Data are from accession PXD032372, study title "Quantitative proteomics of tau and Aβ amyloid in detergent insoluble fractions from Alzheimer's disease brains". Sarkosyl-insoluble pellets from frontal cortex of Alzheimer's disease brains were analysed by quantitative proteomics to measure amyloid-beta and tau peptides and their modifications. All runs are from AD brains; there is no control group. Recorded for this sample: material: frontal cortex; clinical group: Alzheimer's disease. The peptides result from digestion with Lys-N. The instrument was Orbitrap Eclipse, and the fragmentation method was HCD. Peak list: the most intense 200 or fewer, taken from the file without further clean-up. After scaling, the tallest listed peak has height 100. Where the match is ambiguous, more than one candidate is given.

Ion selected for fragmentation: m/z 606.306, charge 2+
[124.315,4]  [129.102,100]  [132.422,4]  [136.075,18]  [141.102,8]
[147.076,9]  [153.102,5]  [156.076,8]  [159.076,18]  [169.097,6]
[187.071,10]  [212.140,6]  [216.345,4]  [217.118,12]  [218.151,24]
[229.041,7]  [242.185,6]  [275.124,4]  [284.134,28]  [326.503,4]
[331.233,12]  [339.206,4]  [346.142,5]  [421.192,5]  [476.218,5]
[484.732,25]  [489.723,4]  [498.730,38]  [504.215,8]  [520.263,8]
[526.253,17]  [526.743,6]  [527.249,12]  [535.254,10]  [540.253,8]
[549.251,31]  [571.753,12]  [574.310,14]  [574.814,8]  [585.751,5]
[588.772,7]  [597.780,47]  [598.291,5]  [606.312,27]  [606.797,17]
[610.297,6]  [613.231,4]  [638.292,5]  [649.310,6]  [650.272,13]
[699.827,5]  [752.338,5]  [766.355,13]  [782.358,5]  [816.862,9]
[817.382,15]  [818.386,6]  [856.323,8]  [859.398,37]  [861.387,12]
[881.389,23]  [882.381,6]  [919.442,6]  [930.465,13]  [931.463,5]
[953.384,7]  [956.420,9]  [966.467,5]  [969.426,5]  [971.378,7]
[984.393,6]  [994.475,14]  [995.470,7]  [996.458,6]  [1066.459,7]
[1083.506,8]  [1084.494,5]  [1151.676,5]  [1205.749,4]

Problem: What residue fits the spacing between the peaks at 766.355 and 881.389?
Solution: The residue mass of aspartate (D) is 115.027, which matches the gap of 115.034.

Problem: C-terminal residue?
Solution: A = alanine.

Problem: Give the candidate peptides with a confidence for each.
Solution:
1. KM(ox)QAYQDIKA [99%]

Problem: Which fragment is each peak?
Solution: y2 = 218.151, b7 = 881.389, imm(Y) = 136.075, b7-CH4SO = 817.382, y5 = 574.310, b8 = 994.475, b8-CH4SO = 930.465, b6 = 766.355, y3 = 331.233, y9 = 1083.506, b8 13C = 995.470, y8-NH3 = 919.442, b2-CH4SO = 212.140, b7-CH4SO 13C = 818.386, a5 = 610.297, a8 = 966.467, b5 = 638.292, b8-CH4SO 13C = 931.463

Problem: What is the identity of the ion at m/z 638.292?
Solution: The ion observed at m/z 638.292 is b5. It represents the first 5 residues (KMQAY), charge 1+.

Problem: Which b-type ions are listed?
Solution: b5, b6, b7 and b8.

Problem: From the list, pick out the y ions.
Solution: y2, y3, y5 and y9.